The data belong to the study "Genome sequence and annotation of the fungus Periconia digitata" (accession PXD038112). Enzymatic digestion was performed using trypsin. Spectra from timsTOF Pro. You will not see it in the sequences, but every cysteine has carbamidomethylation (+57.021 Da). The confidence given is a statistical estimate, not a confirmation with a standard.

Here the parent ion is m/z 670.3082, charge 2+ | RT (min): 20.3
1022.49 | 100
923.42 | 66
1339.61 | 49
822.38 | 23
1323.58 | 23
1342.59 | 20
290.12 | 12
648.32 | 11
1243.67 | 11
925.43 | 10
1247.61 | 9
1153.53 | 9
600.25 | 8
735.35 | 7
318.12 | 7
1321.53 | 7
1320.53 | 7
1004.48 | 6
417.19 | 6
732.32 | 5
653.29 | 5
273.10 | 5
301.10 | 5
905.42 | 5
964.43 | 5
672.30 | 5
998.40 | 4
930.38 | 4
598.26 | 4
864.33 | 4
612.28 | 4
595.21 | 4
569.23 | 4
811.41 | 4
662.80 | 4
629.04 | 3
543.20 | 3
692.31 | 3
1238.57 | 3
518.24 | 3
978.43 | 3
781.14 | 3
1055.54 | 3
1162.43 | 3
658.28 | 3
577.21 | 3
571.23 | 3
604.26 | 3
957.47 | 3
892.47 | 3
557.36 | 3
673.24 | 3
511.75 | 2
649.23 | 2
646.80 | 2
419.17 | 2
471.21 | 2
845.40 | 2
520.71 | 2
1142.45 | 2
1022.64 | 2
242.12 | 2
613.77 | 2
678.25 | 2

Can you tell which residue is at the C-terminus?
Lysine, written K.

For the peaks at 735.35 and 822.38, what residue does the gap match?
Observed difference: 87.03. Matching residue: serine (S). Residue mass: 87.03.

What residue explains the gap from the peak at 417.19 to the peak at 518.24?
The residue matching the gap of 101.05 is threonine (T), residue mass 101.05.

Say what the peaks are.
648.32 y6, 735.35 y7, 822.38 y8, 923.42 y9, 1022.49 y10, 511.75 y10++, 1153.53 y11, 417.19 b3, 518.24 b4, 692.31 b6, 905.42 y9-H2O, 1004.48 y10-H2O, 1339.61 prec

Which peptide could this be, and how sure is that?
1. WMVTSSEDGTVK, 99%